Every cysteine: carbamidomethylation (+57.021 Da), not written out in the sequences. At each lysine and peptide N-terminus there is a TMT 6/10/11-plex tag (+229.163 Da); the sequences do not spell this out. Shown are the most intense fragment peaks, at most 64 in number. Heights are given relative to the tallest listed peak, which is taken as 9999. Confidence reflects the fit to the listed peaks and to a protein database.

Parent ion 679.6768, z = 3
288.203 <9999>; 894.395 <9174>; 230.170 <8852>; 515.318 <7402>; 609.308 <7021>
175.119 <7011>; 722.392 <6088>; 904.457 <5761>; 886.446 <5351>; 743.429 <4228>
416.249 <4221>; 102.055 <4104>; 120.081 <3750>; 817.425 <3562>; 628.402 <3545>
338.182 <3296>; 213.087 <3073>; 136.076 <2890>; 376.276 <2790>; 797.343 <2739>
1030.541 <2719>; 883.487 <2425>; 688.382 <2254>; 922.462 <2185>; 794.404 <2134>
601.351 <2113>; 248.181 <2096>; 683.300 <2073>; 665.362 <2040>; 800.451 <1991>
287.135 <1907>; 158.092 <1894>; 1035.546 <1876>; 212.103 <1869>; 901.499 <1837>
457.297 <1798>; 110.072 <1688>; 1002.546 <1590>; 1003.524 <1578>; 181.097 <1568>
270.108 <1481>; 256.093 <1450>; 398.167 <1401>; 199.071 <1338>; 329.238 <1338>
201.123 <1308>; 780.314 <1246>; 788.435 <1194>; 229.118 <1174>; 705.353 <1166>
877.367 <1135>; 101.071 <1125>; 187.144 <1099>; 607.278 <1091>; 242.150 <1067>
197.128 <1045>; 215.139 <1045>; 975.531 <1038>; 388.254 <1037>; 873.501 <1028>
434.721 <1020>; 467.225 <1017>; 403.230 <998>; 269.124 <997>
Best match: WVLN(+0.98)GTELPNSEEYR (very high, 99%)
Mods: deamidation on N4 | Theoretical neutral mass: 2036.0054 Da | Error: +1.6 ppm | Share of listed intensity explained: 45% | Backbone bonds with an ion: 13 of 14 | Order not fixed by the main ion series: S11-E12
Marked peaks: immonium E (102.055) | immonium Y (136.076) | y1-17 (158.092) | y1 (175.119) | intact tag (230.170) | y2 (338.182) | a1 (388.254) | b1 (416.249) | y3 (467.225) | b2 (515.318) | b3 (628.402) | y5 (683.300) | b4 (743.429) | y6-17 (780.314) | y6 (797.343) | b5 (800.451) | a6 (873.501) | y7-17 (877.367) | b6-18 (883.487) | y7 (894.395) | b6 (901.499) | a7 (1002.546) | b7 (1030.541)

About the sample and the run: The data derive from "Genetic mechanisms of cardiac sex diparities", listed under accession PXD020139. Source organism: Mus musculus. The sample: material: heart; mixed conditions: sexes and strains or genotypes in one TMT set; fraction: 3. Digestion protease: trypsin. The measurements used Q Exactive HF as the mass spectrometer and HCD for fragmentation.